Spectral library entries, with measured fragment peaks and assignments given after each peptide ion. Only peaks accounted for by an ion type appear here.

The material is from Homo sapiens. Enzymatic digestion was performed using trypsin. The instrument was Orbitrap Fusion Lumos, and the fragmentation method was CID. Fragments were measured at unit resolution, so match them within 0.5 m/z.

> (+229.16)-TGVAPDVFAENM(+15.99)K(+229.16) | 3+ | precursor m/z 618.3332
319.3	225	y3²⁺
376.3	973	y1
419.2	454	y5²⁺
435.2	288	b7²⁺
508.8	738	b8²⁺
523.4	391	y2
544.3	727	b9²⁺
608.8	222	b10²⁺
612.5	445	precursor-H2O³⁺
637.3	374	y3
666.2	275	b11²⁺
739.4	999	b12²⁺
749.4	261	y4-NH3
766.4	444	y4
869.5	672	b7
1016.6	528	b8
1087.6	366	b9
Certainty: near certain, 99%

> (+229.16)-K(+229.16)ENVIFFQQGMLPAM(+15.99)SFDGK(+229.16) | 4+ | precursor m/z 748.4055
433.3	80	y2
548.3	78	y3
549.3	312	y8²⁺
587.5	30	b1
695.4	41	y4
782.5	66	y5
825.6	126	b10²⁺
891.1	387	b11²⁺
947.6	999	b12²⁺
1079.5	55	y8-H2O
1097.6	222	y8
1098.5	51	y8 iso1
1105.2	39	b15²⁺
Certainty: near certain, 99%